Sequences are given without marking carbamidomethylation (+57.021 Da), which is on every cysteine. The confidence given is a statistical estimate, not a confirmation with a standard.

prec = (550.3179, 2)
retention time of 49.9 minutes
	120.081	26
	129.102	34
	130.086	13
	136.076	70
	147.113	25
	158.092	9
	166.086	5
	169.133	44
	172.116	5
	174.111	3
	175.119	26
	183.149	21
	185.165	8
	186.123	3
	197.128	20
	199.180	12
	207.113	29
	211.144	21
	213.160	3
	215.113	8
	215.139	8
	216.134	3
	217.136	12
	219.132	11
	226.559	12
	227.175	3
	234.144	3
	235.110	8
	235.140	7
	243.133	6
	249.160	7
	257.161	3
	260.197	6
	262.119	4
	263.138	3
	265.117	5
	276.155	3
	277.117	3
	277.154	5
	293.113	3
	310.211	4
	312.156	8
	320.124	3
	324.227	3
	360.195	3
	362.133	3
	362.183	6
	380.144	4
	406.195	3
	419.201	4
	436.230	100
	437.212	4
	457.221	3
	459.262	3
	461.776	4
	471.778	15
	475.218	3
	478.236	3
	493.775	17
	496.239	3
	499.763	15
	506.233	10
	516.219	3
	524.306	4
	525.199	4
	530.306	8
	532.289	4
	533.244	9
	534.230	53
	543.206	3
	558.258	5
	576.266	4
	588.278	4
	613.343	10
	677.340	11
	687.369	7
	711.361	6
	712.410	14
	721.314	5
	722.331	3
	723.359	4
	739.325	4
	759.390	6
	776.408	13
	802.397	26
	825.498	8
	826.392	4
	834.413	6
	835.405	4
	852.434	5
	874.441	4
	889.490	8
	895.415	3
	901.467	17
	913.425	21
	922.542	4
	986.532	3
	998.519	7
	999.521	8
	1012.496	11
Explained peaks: 175.119 (y1) | 360.195 (y3) | 459.262 (y4) | 530.306 (y5) | 677.340 (y6) | 776.408 (y7) | 889.490 (y8) | 986.532 (y9) | 493.775 (y9++) | 211.144 (b2) | 324.227 (b3) | 158.092 (y1-NH3) | 613.343 (y6-CH4SO) | 712.410 (y7-CH4SO) | 759.390 (y7-NH3) | 922.542 (y9-CH4SO) | 461.776 (y9-CH4SO++) | 183.149 (a2)
ID: LPIVM[+15.9949]AVANR (0.90)
Precursor mass error: -0.6 ppm
Bonds covered: 8 of 9
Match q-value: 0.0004
Protein's organism: Fervidobacterium pennivorans
Observed mass: 1098.621 Da
Residues the ladder does not order: A8-N9
Probably mixed in: VPVDYTYIK (2+, m/z 549.30): 147.113 (y1) | 197.128 (b2) | 260.197 (y2) | 524.306 (y4) | 687.369 (y5) | 802.397 (y6) | 901.467 (y7) | 998.519 (y8)

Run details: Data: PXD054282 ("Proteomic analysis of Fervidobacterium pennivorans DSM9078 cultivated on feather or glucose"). Sample organism: Fervidobacterium pennivorans DSM 9078. Recorded for this sample: strain: DSM 9078; genome: CP003260. Digested with trypsin. Recorded on Orbitrap Exploris 480.